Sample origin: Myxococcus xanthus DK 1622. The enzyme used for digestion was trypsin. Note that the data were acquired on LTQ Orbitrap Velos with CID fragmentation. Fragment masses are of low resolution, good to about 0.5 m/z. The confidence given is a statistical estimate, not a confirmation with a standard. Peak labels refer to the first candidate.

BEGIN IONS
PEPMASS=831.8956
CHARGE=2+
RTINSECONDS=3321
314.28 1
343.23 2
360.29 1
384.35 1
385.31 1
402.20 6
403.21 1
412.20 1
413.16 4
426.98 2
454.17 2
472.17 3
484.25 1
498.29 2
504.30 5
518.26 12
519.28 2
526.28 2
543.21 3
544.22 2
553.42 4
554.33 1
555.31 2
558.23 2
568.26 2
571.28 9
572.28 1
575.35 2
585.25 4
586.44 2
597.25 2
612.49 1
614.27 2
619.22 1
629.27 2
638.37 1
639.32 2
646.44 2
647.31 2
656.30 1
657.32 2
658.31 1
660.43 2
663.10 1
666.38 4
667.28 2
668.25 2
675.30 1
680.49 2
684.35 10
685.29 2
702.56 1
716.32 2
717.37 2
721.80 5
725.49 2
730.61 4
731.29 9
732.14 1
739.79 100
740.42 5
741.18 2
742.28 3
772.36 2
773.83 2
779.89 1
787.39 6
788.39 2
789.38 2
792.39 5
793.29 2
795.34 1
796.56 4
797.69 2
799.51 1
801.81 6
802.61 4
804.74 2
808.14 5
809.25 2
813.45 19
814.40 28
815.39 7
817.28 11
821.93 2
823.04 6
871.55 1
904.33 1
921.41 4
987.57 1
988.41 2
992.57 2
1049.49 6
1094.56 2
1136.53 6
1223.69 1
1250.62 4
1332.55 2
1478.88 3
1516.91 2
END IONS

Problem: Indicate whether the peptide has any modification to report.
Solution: Yes, modified as follows: carbamidomethylation on C11.

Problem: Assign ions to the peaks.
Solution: 792.39: y7, 921.41: y8 +E, 1049.49: y10 +GA, 1136.53: y11 +S, 1250.62: y12 +N, 739.79: y14++ +PM, 796.56: y15++ +L, 413.16: b4, 614.27: b6 +NS, 742.28: b8 +GA, 543.21: y5-H2O, 787.39: y15-H2O++, 731.29: y14-H2O++ or y14-NH3++, 823.04: prec-H2O++, 793.29: y7 isotope

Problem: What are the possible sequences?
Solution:
  ALPMNSGAEAC(cam)ETAIK - very strong

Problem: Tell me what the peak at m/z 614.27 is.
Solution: The ion b6 accounts for m/z 614.27: the first 6 residues (ALPMNS), charge 1+.